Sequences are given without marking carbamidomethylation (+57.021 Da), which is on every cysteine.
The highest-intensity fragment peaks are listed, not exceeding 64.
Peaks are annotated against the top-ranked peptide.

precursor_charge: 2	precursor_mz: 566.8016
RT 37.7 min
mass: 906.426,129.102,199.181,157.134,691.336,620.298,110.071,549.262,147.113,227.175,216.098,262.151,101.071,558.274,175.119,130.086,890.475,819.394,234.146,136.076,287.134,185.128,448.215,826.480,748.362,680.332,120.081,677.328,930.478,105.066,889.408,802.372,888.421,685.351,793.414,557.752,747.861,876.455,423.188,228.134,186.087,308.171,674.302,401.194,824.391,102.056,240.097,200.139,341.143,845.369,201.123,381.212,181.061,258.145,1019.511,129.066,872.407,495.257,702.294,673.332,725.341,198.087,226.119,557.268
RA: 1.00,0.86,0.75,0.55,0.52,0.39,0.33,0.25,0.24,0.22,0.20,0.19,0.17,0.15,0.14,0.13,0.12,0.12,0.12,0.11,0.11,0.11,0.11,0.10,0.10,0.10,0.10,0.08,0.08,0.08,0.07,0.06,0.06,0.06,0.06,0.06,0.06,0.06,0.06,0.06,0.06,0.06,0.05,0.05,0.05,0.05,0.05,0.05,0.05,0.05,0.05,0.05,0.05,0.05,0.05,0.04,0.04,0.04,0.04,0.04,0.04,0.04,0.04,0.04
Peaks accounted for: 101.07 immonium Q, 102.06 immonium E, 175.12 y1, 198.09 int. SQ-H2O, 199.18 a2, 201.12 int. IS, 216.10 int. SQ, 227.18 b2, 262.15 y2, 287.13 int. SQA, 401.19 y8-H2O 2+, 448.22 y4, 549.26 y5, 620.30 y6, 673.33 y7-H2O, 691.34 y7, 802.37 y8-NH3, 819.39 y8, 888.42 y9-H2O, 889.41 y9-NH3, 906.43 y9, 1019.51 y10
Suggested sequence: LISQAATGESR
Confidence in the match: 99%
Monoisotopic mass: 1131.5884 Da; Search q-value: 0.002; Termini: one end was not made by the enzyme; Order taken from the database: G8-E9

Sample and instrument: Sample organism: Dreissena rostriformis bugensis. Sample details: material: digestive gland. Digest: trypsin. The peptides were measured on Q Exactive HF-X.